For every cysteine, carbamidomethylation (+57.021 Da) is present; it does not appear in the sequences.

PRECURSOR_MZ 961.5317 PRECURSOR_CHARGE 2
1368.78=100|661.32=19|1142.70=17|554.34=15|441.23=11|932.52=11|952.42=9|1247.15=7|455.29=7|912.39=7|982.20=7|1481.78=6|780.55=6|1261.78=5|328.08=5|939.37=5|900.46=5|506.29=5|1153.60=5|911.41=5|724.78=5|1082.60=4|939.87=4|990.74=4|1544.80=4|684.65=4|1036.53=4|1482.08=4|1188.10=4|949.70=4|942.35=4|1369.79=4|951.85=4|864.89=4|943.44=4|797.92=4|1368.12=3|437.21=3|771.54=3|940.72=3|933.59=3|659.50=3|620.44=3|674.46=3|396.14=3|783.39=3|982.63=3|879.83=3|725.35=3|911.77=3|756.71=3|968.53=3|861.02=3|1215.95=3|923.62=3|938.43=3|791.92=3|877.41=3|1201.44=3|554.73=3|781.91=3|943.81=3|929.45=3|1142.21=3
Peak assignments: 1368.78 [y13+], 661.32 [y6+], 1142.70 [y11+], 554.34 [b5+], 441.23 [b4+], 932.52 [y9+], 952.42 [precursor-H2O++], 1481.78 [y14+], 780.55 [b7+], 1261.78 [b12+], 328.08 [b3+], 990.74 [b9+], 1544.80 [b15+], 1369.79 [y13+ isotope], 797.92 [y15++], 933.59 [y9+ isotope], 877.41 [b8+]
Potential peptides: {"VVEILPEPIGTLPSVCAK": "high, 99%"}
Modified residues: only the fixed ones
Theoretical neutral mass: 1921.0594 Da
Explained intensity: 56%
Source protein: Mannose-P-dolichol utilization defect 1 protein homolog (AB1Y20_010158, A0AB34K837)
Precursor neutral mass: 1921.049 Da

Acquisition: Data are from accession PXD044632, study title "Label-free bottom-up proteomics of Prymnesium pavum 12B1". Derived from Prymnesium parvum. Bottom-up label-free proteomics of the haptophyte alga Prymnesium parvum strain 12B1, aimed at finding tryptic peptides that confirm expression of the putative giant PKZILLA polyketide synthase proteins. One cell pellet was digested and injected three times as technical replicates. Sample details: strain: 12B1; material: lyophilized cell pellet; extract: tryptic peptides (urea/SDS lysate). Proteins were cut into peptides with trypsin. Peptides were fragmented with CID and the spectra were recorded on Orbitrap Fusion. Fragment masses are of low resolution, good to about 0.5 m/z.